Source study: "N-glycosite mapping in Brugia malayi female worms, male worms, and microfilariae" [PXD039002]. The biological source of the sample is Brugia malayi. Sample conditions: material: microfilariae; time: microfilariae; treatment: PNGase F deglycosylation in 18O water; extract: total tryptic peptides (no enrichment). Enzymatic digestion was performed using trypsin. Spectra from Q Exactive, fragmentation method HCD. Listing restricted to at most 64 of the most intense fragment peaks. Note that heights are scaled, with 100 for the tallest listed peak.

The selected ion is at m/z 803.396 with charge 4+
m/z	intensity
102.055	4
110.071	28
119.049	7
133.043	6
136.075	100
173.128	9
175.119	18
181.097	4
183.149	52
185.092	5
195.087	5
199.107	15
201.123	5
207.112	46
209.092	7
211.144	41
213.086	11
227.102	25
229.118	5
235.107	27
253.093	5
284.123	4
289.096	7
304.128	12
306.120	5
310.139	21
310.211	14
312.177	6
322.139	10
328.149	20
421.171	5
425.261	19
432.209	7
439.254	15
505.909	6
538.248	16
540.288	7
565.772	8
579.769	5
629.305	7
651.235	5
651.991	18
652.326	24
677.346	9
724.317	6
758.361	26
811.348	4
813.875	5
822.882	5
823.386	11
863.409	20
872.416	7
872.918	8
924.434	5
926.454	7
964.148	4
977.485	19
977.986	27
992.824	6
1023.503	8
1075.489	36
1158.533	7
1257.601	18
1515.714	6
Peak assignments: [(175.119, "y1"), (312.177, "y2"), (425.261, "y3"), (540.288, "y4"), (677.346, "y5"), (863.409, "y7"), (432.209, "y7++"), (1075.489, "y9"), (538.248, "y9++"), (1515.714, "y13"), (758.361, "y13++"), (505.909, "y13+++"), (822.882, "y14++"), (872.416, "y15++"), (977.485, "y17++"), (651.991, "y17+++"), (992.824, "y26+++"), (235.107, "b2"), (322.139, "b3"), (1158.533, "b10"), (579.769, "b10++"), (1257.601, "b11"), (629.305, "b11++"), (813.875, "y14-H2O++"), (304.128, "b3-H2O"), (207.112, "a2"), (173.128, "int SI-CO"), (183.149, "int PI-CO"), (185.092, "int PD-CO"), (195.087, "int HG"), (199.107, "int EP-CO"), (201.123, "int SI"), (209.092, "int EP-H2O"), (211.144, "int PI"), (213.086, "int PD"), (227.102, "int EP"), (229.118, "int VE"), (253.093, "int HD"), (289.096, "int C[Carbamidomethyl]Q"), (310.139, "int PET-H2O"), (310.211, "int LVP"), (328.149, "int PET"), (439.254, "int PIVE"), (651.235, "int PDGEHD"), (102.055, "imm(E)"), (110.071, "imm(H)"), (133.043, "imm(C(cam))"), (136.075, "imm(Y)"), (652.326, "y17+++ 13C"), (872.918, "y15++ 13C"), (977.986, "y17++ 13C")]
Potential peptides:
1) YASIC[Carbamidomethyl]QQHGLVPIVEPETLPDGEHDLHR, secure, 99%
Modified residues: carbamidomethylation on C5; Bonds covered: 14 of 27; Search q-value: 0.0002; Protein: Fructose-bisphosphate aldolase (bma-aldo-1, A0A0H5S7G0); Protein positions: 174-201